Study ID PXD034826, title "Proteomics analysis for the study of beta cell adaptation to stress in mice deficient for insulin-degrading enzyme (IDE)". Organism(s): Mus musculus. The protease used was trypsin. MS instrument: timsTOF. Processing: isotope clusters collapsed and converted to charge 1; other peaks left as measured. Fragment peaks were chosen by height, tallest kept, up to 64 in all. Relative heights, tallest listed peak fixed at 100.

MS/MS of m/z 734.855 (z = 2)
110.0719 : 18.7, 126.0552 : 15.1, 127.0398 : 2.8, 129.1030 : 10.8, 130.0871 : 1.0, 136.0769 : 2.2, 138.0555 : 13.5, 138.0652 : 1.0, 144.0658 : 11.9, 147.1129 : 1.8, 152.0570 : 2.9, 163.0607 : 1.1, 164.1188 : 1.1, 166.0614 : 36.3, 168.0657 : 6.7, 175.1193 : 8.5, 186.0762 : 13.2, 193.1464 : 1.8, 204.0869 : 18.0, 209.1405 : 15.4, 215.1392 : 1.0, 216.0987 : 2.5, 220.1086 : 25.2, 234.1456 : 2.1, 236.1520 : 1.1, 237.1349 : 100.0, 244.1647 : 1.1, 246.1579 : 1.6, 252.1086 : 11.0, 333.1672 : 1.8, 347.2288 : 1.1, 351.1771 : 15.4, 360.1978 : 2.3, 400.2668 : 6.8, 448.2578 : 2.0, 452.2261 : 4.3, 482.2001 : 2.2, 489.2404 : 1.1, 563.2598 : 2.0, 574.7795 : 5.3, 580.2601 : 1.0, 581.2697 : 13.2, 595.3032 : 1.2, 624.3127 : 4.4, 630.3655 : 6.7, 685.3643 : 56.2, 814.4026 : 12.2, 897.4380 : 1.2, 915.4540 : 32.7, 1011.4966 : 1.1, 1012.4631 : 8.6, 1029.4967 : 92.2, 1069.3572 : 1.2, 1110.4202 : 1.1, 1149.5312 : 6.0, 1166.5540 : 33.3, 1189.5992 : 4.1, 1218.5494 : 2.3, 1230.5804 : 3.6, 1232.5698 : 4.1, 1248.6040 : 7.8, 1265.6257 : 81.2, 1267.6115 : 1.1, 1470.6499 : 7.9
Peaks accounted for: {"y_1 +R": 175.1193, "y_2 +A": 246.1579, "y_3 +N": 360.1978, "y_4 +E": 489.2404, "y_6 +PV": 685.3643, "y_7 +E": 814.4026, "y_8 +T": 915.4540, "y_9 +N": 1029.4967, "y_10 +H": 1166.5540, "b_2 +VH": 237.1349, "b_3 +N": 351.1771, "b_4 +T": 452.2261, "b_5 +E": 581.2697, "y_8-H2O": 897.4380, "y_9-H2O": 1011.4966, "y_9-NH3": 1012.4631, "y_10-NH3": 1149.5312, "y_10-H2O 2+": 574.7795, "b_3-H2O": 333.1672, "b_5-H2O": 563.2598, "a_2": 209.1405, "HexNAc fragment oxonium": 138.0555, "HexNAc fragment oxonium": 144.0658, "HexNAc-2H2O oxonium": 168.0657, "HexNAc-H2O oxonium": 186.0762, "HexNAc oxonium": 204.0869, "Y0": 1265.6257, "internal-NT": 216.0987, "internal-HN": 252.1086, "internal-HNTE": 482.2001, "immonium H": 110.0719}
ID: VHNT[Glycan:O-HexNAc1]EPVENAR (confidence 0.90)
PTMs: O-linked sugar of composition HexNAc1 on T4
Explained intensity: 78%
Cleavages seen: 9 of 10
Source protein: Nucleobindin-2 (Nucb2, P81117)
Organism: Mus musculus
Observed mass: 1467.695 Da